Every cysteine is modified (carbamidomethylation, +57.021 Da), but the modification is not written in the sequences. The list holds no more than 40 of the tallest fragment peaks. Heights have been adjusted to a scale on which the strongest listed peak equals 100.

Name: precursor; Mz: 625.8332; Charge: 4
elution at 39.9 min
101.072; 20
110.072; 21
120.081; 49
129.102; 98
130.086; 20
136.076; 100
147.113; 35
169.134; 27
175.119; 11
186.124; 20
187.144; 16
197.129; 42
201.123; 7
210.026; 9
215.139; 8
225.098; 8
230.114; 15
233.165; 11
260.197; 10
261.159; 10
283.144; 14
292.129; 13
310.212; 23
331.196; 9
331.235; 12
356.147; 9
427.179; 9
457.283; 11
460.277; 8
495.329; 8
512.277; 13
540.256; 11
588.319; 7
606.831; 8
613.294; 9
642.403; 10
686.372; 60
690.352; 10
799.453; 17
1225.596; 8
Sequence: GKPVIFYQQTLSDSHLPEEALK (confident)
Calculated mass: 2499.3009 Da
Matched intensity: 89%
Protein match: Centrosome-associated protein ALMS1 (ALMS1, Q8TCU4)
Residues: 1669-1690
Protein's organism: Homo sapiens
Order not fixed by the main ion series: G1-K2, P3-I5, Y7-L11, S12-D13, S14-H15, P17-E18
Interpreted peaks: imm. Q at 101.072, imm. H at 110.072, imm. F at 120.081, y1-H2O at 129.102, y1-NH3 at 130.086, imm. Y at 136.076, y1 at 147.113, int. PV-CO at 169.134, b2 at 186.124, int. TL-CO at 187.144, int. PV at 197.129, int. LS at 201.123, int. TL at 215.139, int. SH at 225.098, int. QT at 230.114, int. IF-CO at 233.165, y2 at 260.197, int. IF at 261.159, int. YQ at 292.129, int. PVI at 310.212, y3 at 331.235, int. PEE at 356.147, int. PEEA at 427.179, int. PVIF at 457.283, y4 at 460.277, b5 at 495.329, y9++ at 512.277, b6 at 642.403, y6 at 686.372, y7 at 799.453, y11 at 1225.596

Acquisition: Source species: Homo sapiens. Recorded for this sample: material: ejaculated spermatozoa. Proteins were subjected to digestion with trypsin. Fragmentation technique: HCD.